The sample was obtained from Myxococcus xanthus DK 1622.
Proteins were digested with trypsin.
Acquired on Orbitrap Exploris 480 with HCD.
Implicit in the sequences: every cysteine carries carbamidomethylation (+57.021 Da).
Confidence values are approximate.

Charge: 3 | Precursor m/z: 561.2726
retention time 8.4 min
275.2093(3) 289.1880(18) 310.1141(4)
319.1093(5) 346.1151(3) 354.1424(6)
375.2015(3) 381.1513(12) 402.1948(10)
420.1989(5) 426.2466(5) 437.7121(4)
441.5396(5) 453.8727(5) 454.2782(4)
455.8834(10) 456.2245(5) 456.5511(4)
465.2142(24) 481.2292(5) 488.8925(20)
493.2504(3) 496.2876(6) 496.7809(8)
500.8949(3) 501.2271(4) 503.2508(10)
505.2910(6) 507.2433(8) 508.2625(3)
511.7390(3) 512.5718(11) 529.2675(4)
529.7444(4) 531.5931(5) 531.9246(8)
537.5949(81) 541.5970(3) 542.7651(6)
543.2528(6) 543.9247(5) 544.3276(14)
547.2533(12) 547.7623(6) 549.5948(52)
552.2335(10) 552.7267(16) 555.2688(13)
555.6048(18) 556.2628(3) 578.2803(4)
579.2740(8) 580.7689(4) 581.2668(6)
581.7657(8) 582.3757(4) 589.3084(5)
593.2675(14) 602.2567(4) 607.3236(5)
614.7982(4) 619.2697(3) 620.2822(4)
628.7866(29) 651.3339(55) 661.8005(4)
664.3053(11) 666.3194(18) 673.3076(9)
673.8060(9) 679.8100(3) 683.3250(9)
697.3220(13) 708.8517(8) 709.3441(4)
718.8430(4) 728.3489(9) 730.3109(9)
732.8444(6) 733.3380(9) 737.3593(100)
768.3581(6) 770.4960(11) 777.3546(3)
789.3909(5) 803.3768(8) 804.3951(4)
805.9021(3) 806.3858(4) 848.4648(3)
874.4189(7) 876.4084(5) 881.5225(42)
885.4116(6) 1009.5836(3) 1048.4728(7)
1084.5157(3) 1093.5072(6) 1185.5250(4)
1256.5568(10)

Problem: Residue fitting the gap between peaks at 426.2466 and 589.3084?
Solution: The match is tyrosine (Y): gap 163.0618, residue mass 163.0633.

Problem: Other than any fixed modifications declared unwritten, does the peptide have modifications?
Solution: No reportable modification.

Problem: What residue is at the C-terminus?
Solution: K, lysine.

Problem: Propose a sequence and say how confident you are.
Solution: AHGDLRENAEYHAAK
Confidence: high, 99%
Other possibilities: -

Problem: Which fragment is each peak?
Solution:
y13(2+)	737.3593
y14(3+)	537.5949
y11(2+)	651.3339
b11(2+)	628.7866
y3	289.1880
precursor-NH3(3+)	555.6048
precursor-H2O(3+)	555.2688
b12(2+)	697.3220
b10(2+)	547.2533
b4	381.1513
b11	1256.5568
y13-H2O(2+)	728.3489
y12(2+)	708.8517
b13(2+)	732.8444
b14(2+)	768.3581
b10	1093.5072
y8-H2O	885.4116
y7	789.3909
y4	426.2466
b8-NH3	876.4084
y5	589.3084
HGD internal	310.1141
b11-NH3(2+)	620.2822
y14(2+)	805.9021